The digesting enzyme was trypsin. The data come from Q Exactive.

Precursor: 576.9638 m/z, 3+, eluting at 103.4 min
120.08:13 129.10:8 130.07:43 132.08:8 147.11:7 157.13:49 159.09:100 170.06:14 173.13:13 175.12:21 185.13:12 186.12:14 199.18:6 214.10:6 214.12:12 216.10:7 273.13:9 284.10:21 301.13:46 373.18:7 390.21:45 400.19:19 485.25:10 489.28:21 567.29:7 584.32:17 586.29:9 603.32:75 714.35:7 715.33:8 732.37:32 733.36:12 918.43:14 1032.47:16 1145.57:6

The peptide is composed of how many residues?
Its length is 14 residues.

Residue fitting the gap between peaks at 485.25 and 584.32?
It works out to 99.07, which fits valine (V) (residue mass 99.07).

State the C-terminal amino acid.
Arginine, symbol R.

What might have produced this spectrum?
{"AIWNVINWENVSQR": "99%"}

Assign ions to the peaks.
157.13 [a2] | 159.09 [Imm-W] | 175.12 [y1] | 185.13 [b2] | 186.12 [int(NV-CO)] | 214.12 [int(NV)] | 273.13 [int(WN-CO)] | 301.13 [int(WN)] | 373.18 [y3-NH3] | 390.21 [y3] | 400.19 [int(WNV)] | 485.25 [b4] | 489.28 [y4] | 567.29 [b5-NH3] | 584.32 [b5] | 586.29 [y5-NH3] | 603.32 [y5] | 714.35 [y6-H2O] | 715.33 [y6-NH3] | 732.37 [y6] | 918.43 [y7] | 1032.47 [y8] | 1145.57 [y9]

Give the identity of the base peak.
At m/z 159.09 the ion is Imm-W, which denotes the immonium ion of tryptophan.

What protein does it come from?
Superoxide dismutase [Mn], mitochondrial (Sod2, P07895), residues 203 to 216.

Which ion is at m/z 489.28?
Peak at m/z 489.28, assigned y4: the last 4 residues (VSQR), charge 1+.